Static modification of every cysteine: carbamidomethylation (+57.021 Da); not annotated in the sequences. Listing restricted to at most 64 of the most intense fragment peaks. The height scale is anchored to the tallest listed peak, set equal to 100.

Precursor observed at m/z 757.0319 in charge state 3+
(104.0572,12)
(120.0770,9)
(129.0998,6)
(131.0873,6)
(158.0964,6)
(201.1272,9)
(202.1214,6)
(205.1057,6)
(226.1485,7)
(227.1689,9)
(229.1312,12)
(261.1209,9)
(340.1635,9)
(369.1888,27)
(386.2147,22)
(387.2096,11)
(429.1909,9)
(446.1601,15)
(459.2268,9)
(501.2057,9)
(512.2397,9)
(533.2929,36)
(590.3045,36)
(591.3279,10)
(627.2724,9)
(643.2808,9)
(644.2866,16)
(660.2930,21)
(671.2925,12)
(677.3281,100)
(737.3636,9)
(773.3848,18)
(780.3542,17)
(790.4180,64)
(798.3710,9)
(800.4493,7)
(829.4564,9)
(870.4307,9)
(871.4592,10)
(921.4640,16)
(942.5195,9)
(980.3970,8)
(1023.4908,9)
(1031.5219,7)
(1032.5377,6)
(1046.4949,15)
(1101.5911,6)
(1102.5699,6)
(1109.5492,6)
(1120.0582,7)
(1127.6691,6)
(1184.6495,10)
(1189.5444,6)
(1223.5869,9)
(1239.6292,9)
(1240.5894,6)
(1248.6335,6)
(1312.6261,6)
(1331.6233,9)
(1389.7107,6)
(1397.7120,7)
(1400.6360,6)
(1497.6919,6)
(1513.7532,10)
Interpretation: DLM(+15.99)GNILLCGGSTMLSGFPNR - 0.99
Modified residues: oxidation on M3
Chemical formula: C95H157N27O31S3
Calculated mass: 2268.0701 Da
Matched intensity: 49%
Backbone bonds with an ion: 10 of 20
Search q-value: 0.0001
From protein: Actin-like protein 7A (ACTL7A, A0A8D1FNL3)
Organism: Sus scrofa
Precursor neutral mass: 2268.074 Da
Residues whose order the peaks leave open: D1-I6, L8-C9, S12-T13, P19-R21
Peak identities:
a2 201.1272
y3-NH3 369.1888
y3 386.2147
y4 533.2929
y5 590.3045
b6-NH3 643.2808
b6 660.2930
y6 677.3281
b7 773.3848
y7 790.4180
y8 921.4640
b9 1046.4949
y10 1109.5492
y12 1223.5869
b13-NH3 1331.6233

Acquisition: This sample is of Sus scrofa domesticus origin. Sample details: material: spermatozoa. Proteins were digested with trypsin. The peptides were measured on TripleTOF 5600.